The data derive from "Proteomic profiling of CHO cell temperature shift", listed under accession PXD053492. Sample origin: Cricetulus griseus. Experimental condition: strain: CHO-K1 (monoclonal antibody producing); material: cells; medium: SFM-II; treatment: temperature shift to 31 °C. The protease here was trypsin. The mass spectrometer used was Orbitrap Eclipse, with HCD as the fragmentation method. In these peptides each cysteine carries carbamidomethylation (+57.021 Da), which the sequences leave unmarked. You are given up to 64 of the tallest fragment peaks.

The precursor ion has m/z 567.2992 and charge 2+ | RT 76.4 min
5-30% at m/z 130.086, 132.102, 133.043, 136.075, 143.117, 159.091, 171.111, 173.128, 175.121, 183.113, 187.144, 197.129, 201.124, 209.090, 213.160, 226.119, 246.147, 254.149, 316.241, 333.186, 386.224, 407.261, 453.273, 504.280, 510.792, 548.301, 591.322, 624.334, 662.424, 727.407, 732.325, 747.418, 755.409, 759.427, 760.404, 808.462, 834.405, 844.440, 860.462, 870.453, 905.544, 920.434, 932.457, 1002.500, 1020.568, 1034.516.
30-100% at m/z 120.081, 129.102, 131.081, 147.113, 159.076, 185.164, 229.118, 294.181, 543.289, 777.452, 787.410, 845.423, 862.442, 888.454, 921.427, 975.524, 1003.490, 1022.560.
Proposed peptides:
1. ASLDRPFTNL (prob. 99%)
PTMs: none; Calculated monoisotopic mass: 1132.5877 Da; Precursor mass error: -3.4 ppm; Backbone bonds with an ion: 7 of 9; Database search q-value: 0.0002
Peak identities: {"imm F": 120.08, "a2": 131.08, "y1": 132.10, "b2": 159.08, "y2-NH3": 229.12, "y2": 246.15, "b3-H2O": 254.15, "b5": 543.29, "y6": 747.42, "b7": 787.41, "y7-H2O": 844.44, "y7-NH3": 845.42, "a8": 860.46, "y7": 862.44, "b8-H2O": 870.45, "b8": 888.45, "y8": 975.52, "b9": 1002.50}